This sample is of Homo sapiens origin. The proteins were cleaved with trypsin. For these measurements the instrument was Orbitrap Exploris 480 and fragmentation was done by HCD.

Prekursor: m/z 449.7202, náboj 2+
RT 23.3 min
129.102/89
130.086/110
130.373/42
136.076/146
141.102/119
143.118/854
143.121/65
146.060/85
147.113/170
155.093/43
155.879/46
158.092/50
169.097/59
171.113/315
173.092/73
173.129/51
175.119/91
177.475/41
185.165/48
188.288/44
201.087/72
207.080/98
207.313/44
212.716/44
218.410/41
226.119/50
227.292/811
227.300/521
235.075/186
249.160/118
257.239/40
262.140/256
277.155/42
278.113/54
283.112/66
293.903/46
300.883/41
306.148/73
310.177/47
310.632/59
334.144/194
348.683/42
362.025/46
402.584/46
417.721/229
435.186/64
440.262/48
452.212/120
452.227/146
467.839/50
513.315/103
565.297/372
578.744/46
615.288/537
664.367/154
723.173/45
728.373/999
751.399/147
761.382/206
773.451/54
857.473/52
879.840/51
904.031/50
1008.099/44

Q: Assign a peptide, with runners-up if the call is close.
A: M[+15.9949]SVIW[+3.9949]DK, 0.90

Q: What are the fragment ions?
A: 147.113 is y1 | 262.140 is y2 | 452.212 is y3 | 565.297 is y4 | 664.367 is y5 | 751.399 is y6 | 235.075 is b2 | 334.144 is b3 | 129.102 is y1-H2O | 130.086 is y1-NH3 | 435.186 is y3-NH3 | 207.080 is a2 | 306.148 is a3 | 417.721 is p-CH4SO++

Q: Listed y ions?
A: y1, y2, y3, y4, y5 and y6.

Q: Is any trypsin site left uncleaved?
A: Missed sites: 0.

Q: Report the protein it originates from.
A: Dihydropyrimidinase-related protein 2 (DPYSL2, Q16555), residues 362 to 368; the same sequence is also encoded elsewhere (other genes: 1).

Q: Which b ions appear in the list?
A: b2 and b3.